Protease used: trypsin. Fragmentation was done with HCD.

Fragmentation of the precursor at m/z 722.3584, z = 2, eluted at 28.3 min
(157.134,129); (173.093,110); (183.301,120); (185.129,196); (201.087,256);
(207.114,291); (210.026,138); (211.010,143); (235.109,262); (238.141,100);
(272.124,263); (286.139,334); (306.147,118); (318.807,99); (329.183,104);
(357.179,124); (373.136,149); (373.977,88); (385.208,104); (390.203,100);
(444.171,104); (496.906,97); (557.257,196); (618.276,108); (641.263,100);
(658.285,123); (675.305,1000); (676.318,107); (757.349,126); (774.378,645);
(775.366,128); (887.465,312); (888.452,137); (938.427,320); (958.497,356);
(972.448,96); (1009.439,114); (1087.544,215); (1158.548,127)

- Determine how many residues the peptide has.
  The peptide has 14 residues.

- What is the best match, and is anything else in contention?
  GDIAEALVGNNNEK
Posterior probability: 0.99
Next best: nothing close

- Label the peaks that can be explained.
  157.134 is internal-IA-CO, 173.093 is internal-AE-CO, 185.129 is internal-IA, 201.087 is internal-AE, 272.124 is internal-AEA, 286.139 is b3, 329.183 is a4, 357.179 is b4, 385.208 is internal-IAEA, 390.203 is y3, 557.257 is b6, 618.276 is y5, 658.285 is y6-NH3, 675.305 is y6, 757.349 is y7-NH3, 774.378 is y7, 887.465 is y8, 958.497 is y9, 1087.544 is y10

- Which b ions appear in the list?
  b3, b4 and b6.

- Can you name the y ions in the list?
  y3, y5, y6, y7, y8, y9 and y10.

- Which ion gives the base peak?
  m/z 675.305 is y6: the last 6 residues (GNNNEK), charge 1+.